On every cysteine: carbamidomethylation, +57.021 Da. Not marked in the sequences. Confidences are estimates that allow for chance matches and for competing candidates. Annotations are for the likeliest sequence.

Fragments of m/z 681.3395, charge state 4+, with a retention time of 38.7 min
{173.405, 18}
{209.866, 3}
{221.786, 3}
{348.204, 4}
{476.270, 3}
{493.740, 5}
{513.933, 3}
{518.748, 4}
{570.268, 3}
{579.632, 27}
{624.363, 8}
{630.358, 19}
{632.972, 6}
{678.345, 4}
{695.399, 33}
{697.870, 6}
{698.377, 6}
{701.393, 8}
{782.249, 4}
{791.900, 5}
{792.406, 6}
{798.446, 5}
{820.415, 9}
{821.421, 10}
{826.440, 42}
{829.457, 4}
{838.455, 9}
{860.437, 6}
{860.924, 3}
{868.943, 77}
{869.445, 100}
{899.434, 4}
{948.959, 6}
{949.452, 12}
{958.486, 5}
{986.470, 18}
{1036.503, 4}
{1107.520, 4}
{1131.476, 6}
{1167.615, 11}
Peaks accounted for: b(6)^2 348.204, y(9)^2 476.270, b(8)^2 493.740, internal-PGGMNI 570.268, y(17)^3 579.632, b(5) 624.363, y(6) 630.358, y(18)^3 632.972, b(6) 695.399, y(13)^2 697.870, y(13)^2 isotope 698.377, y(7) 701.393, y(15)^2 791.900, y(15)^2 isotope 792.406, a(7) 798.446, y(16)^2 820.415, y(8)-17 821.421, b(7) 826.440, y(8) 838.455, y(17)-17^2 860.437, y(17)^2 868.943, y(17)^2 isotope 869.445, y(18)^2 948.959, b(8) 986.470, y(11) 1167.615
Top hit: RPAIWAMCPGGMNISELHAPSLTGR
Chance of being right: 99%
Mods: only the fixed ones | Calculated monoisotopic mass: 2721.3302 Da | Error: -0.5 ppm | Explained intensity: 84% | Bond coverage: 12 of 24 | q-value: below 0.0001 | Taxon: Ferrimicrobium acidiphilum | Observed mass: 2721.329 Da | Residues whose order the peaks leave open: R1-W5, G11-M12, N13-I14, S15-E16, P20-R25

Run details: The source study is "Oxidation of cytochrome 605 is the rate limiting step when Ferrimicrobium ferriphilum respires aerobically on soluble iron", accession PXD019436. The sample was prepared from Ferrimicrobium acidiphilum DSM 19497. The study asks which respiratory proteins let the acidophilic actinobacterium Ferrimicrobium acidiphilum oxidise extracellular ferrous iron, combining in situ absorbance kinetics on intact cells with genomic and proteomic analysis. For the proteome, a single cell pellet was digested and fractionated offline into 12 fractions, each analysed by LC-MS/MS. Conditions of this sample: strain: DSM 19497; material: cells. Protein digestion was performed with trypsin. Instrument = Orbitrap Fusion; fragmentation = HCD.